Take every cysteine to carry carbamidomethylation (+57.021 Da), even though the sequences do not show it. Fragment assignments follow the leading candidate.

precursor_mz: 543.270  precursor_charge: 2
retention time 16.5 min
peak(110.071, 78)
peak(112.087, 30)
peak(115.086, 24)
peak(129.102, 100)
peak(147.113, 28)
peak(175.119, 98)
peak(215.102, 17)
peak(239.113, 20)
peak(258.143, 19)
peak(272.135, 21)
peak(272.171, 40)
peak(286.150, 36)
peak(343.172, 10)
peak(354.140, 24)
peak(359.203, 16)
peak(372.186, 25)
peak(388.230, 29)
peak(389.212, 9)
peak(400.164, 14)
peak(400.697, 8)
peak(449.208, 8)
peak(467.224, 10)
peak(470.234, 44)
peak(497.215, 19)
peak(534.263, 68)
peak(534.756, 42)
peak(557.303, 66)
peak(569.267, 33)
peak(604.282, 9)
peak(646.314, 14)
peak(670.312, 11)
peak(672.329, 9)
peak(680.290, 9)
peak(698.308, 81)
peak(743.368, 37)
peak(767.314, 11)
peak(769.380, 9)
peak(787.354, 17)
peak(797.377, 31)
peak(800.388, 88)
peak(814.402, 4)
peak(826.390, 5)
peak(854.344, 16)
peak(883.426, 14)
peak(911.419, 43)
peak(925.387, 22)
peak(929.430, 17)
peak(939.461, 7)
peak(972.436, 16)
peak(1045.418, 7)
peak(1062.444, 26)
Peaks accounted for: 175.119 y1 +R, 388.230 y3 +VN, 646.314 y5 +EE, 743.368 y6 +P, 372.186 y6^2, 800.388 y7 +G, 400.697 y7^2, 286.150 b2 +[+42.0106]-SR, 343.172 b3 +G, 569.267 b5 +PE, 698.308 b6 +E, 797.377 b7 +V, 911.419 b8 +N, 272.135 y2-17, 939.461 y8-17, 470.234 y8-17^2, 670.312 a6, 769.380 a7, 883.426 a8, 534.263 p-18^2, 534.756 p-17^2, 112.087 immonium R-17
Candidates, best first:
#1 [+42.0106]-SRGPEEVNR [near certain, 99%]
Mods: acetylation on the N-terminus
Matched intensity: 54%
Bonds covered: 7 of 8
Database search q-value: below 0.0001
Protein's organism: Homo sapiens
Residues whose order the peaks leave open: S1-R2

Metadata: Sample: Homo sapiens. The digest was prepared with trypsin. How were the ions fragmented? By HCD.